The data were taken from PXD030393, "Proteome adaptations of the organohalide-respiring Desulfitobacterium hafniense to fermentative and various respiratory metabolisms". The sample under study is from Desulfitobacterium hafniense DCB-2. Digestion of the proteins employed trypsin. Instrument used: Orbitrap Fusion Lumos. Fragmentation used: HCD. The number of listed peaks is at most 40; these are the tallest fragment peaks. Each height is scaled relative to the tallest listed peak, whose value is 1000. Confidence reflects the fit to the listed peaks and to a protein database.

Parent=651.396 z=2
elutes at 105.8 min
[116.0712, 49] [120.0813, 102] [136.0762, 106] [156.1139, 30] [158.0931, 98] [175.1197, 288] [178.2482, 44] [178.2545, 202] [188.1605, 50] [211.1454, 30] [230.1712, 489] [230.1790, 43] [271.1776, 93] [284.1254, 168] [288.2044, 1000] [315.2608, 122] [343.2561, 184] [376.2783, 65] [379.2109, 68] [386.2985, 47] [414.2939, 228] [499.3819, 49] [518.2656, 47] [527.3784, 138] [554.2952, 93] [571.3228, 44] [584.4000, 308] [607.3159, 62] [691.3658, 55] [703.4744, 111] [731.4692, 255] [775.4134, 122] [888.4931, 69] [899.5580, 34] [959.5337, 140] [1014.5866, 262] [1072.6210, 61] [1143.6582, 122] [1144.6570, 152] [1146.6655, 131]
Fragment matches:
y1 +R	175.1197
y2 +L	288.2044
y5 +PAD	571.3228
y7 +GF	775.4134
y8 +L	888.4931
y9 +A	959.5337
b1 +(tmt)-L	343.2561
b2 +A	414.2939
b3 +L	527.3784
b4 +G	584.4000
b5 +F	731.4692
b7 +PA	899.5580
b8 +D	1014.5866
y1-NH3	158.0931
y2-NH3	271.1776
y5-NH3	554.2952
a1	315.2608
a2	386.2985
a3	499.3819
a5	703.4744
internal PAD	284.1254
immonium F	120.0813
whole tag	230.1712
Putative peptide: (tmt)-LALGFPADLR
Estimated confidence: 99%
Mods: a TMT 6/10/11-plex tag on the N-terminus
Formula: C58[13C]4H101N14[15N]O15
Intensity explained: 77%
Protein: Riboflavin biosynthesis protein RibBA (ribBA, B8FXB5)
Residues: 323-332
Observed mass: 1300.777 Da
Specificity: one end was not made by the enzyme